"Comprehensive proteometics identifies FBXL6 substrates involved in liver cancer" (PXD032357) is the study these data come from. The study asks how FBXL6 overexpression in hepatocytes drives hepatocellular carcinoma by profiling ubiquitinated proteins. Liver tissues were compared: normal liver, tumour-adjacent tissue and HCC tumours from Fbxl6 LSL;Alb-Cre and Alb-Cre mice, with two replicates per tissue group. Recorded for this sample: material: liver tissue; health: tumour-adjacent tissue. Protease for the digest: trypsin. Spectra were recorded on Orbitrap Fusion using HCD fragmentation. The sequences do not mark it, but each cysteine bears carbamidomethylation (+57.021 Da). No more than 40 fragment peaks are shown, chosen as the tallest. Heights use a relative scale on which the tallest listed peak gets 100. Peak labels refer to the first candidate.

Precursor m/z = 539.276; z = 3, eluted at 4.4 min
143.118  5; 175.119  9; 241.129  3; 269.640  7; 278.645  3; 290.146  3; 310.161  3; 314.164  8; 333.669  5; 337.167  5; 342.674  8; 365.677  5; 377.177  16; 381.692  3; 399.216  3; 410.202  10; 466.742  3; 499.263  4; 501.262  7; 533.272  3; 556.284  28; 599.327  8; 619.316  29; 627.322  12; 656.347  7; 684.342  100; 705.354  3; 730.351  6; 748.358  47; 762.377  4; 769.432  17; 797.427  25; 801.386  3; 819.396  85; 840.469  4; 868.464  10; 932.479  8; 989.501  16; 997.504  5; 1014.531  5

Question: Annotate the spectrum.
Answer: 175.119 -> y1, 290.146 -> y2, 377.177 -> y3, 619.316 -> y4, 310.161 -> y4++, 748.358 -> y5, 819.396 -> y6, 410.202 -> y6++, 932.479 -> y7, 466.742 -> y7++, 989.501 -> y8, 499.263 -> b5, 556.284 -> b6, 278.645 -> b6++, 627.322 -> b7, 314.164 -> b7++, 684.342 -> b8, 342.674 -> b8++, 797.427 -> b9, 399.216 -> b9++, 868.464 -> b10, 997.504 -> b11, 365.677 -> y5-H2O++, 801.386 -> y6-H2O, 241.129 -> b5-H2O++, 269.640 -> b6-H2O++, 333.669 -> b8-H2O++, 599.327 -> a7, 656.347 -> a8, 769.432 -> a9, 840.469 -> a10, 533.272 -> prec-H2O+++

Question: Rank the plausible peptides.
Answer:
* RSPGTGAGLAEK[+114.0429]SDR: 99%

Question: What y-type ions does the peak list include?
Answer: y1, y2, y3, y4, y5, y6, y7 and y8.

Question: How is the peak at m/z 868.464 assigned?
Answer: m/z 868.464 is assigned as b10, that is, the first 10 residues (RSPGTGAGLA), charge 1+.